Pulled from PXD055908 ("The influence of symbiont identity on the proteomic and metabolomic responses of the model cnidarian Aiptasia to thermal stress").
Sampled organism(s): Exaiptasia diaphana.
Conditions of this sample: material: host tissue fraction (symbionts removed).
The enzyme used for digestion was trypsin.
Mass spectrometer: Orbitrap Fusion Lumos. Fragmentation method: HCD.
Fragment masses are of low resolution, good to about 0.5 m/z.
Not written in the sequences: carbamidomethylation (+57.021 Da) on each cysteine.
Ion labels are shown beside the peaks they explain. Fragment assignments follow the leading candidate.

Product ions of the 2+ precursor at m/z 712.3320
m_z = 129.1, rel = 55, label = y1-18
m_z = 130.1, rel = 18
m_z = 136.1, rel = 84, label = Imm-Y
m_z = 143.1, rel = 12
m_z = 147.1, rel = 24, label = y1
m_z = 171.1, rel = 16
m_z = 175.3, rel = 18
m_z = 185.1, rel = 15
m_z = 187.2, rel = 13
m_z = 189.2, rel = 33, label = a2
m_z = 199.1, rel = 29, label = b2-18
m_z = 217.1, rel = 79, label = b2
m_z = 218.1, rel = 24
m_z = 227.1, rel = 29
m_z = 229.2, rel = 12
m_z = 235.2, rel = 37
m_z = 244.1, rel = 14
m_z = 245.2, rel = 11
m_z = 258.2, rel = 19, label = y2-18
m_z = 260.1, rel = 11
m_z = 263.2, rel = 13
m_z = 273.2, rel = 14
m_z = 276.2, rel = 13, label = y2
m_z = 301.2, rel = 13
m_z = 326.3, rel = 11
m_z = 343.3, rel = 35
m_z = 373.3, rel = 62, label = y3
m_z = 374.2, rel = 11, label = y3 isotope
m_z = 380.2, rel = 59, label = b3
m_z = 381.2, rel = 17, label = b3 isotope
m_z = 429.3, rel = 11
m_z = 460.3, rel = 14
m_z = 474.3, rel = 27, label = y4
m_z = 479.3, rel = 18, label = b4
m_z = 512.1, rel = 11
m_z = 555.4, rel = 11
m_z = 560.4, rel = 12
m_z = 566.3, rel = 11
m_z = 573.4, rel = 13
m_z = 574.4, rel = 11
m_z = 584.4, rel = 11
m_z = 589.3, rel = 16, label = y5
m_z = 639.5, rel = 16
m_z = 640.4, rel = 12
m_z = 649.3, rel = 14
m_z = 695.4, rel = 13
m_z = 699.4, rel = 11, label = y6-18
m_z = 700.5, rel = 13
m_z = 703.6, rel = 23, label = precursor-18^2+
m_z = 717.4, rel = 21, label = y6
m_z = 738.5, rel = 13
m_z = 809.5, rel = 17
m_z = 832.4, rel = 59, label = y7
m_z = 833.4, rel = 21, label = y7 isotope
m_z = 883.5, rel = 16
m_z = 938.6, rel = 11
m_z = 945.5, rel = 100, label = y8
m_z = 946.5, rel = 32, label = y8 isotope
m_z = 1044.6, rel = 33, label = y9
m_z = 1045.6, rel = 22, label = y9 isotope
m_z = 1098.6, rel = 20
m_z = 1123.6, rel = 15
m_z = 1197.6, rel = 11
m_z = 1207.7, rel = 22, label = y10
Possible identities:
* SEYVIDQDTPEK	99%
PTMs: none | Elemental formula: C61H94N14O25 | Error: -1.4 ppm | Source protein: Uncharacterized protein (A0A913Y9I5) | Residues: 241-252